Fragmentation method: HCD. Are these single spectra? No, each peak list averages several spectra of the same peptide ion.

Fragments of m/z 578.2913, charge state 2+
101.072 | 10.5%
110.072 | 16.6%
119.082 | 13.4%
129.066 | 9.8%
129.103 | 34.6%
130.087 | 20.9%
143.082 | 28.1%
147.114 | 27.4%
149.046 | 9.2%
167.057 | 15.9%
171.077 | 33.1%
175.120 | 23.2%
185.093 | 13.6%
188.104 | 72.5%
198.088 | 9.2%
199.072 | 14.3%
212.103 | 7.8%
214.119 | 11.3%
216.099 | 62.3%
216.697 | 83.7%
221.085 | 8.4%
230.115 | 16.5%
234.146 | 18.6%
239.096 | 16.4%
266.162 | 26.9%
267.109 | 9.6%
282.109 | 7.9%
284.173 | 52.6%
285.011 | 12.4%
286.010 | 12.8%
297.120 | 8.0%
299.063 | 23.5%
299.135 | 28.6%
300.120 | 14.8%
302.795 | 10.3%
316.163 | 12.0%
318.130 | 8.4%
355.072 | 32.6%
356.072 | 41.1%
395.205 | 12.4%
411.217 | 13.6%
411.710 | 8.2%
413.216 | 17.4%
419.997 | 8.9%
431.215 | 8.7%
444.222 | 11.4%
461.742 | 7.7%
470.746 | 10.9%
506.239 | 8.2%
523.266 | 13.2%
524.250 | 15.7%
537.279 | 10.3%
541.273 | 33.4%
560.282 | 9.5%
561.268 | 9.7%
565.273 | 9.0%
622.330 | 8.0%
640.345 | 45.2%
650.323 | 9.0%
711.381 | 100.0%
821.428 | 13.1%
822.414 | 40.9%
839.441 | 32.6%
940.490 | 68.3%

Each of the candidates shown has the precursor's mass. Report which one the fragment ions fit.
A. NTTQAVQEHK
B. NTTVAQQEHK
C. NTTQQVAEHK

A. Matched b and y ions by option: 10 for A, 8 for B and 8 for C.

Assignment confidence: very high
Explained peaks:
101.072: imm Q
110.072: imm H
129.103: y1-18
130.087: y1-17
147.114: y1
188.104: a2
198.088: b2-18
199.072: b2-17
212.103: int TQ-18
216.099: b2
230.115: int TQ
266.162: y2-18
267.109: int EH
284.173: y2
299.135: b3-18
300.120: b3-17
395.205: y3-18
411.217: y7-18(2+)
411.710: y7-17(2+)
413.216: y3
461.742: y8-18(2+)
470.746: y8(2+)
523.266: y4-18
524.250: y4-17
541.273: y4
622.330: y5-18
640.345: y5
711.381: y6
821.428: y7-18
822.414: y7-17
839.441: y7
940.490: y8